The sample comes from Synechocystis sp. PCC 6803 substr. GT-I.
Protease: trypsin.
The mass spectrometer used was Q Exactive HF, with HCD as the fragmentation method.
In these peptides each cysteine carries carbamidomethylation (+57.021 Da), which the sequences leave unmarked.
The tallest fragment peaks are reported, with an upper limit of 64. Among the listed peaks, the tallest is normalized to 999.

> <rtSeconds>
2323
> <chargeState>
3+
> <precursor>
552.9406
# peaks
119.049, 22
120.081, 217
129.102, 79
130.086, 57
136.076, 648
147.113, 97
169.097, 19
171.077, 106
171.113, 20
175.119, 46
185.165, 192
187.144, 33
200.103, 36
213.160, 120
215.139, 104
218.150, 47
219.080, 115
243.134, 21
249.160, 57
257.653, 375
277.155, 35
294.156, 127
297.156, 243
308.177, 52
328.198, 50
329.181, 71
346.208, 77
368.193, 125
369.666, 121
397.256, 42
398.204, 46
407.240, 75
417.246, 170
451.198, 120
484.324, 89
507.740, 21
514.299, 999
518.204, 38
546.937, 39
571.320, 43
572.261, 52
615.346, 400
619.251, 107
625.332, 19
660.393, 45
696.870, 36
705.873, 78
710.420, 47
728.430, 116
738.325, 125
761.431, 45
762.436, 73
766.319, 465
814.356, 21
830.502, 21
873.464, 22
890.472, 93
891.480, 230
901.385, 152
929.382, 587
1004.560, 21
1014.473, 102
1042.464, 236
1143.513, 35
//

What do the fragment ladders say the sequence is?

At charge 3+, a precursor m/z of 552.9406 gives a neutral mass of 1655.800 Da.

y series from the C-terminal end, starting value H2O + H+ (19.018):
y1 147.113: +128.095 = K
y2 218.150: +71.037 = A
y3 346.208: +128.058 = Q
y4 417.246: +71.038 = A
y5 514.299: +97.053 = P
y6 615.346: +101.047 = T
y7 728.430: +113.084 = L/I
Subtract the last y ion from the whole peptide (MH+): 928.38 = residues left unassigned

b ions in order from the N-terminus, measured from a proton (1.007):
b? 518.204: +517.197 = residues left unassigned
b? 619.251: +101.047 = T
b? 766.319: +147.068 = F
b? 929.382: +163.063 = Y
b? 1042.464: +113.082 = L/I
b? 1143.513: +101.049 = T

Together the steps give <gap 517.197>TFYLTPAQAK, with each open stretch written as its mass. Each L may be isoleucine.

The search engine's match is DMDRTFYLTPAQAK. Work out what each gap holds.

517.197 = DMDR (calculated 517.195)
Whole peptide: calculated 1655.798 Da, measured 1655.800.

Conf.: secure
Annotation:
- imm. F, 120.081
- y1-H2O, 129.102
- y1-NH3, 130.086
- imm. Y, 136.076
- y1, 147.113
- internal-PA, 169.097
- internal-LT-CO, 187.144
- internal-AQ, 200.103
- internal-LT, 215.139
- y2, 218.150
- a2, 219.080
- internal-YL-CO, 249.160
- y5²⁺, 257.653
- internal-YL, 277.155
- internal-PAQ, 297.156
- y6²⁺, 308.177
- y3-H2O, 328.198
- y3-NH3, 329.181
- y3, 346.208
- internal-PAQA, 368.193
- internal-TPAQ, 398.204
- y4, 417.246
- y5, 514.299
- b4, 518.204
- p-H2O³⁺, 546.937
- b9²⁺, 572.261
- y6, 615.346
- b5, 619.251
- y12-H2O²⁺, 696.870
- y12²⁺, 705.873
- y7-H2O, 710.420
- y7, 728.430
- a6, 738.325
- b6, 766.319
- a7, 901.385
- b7, 929.382
- a8, 1014.473
- b8, 1042.464
- b9, 1143.513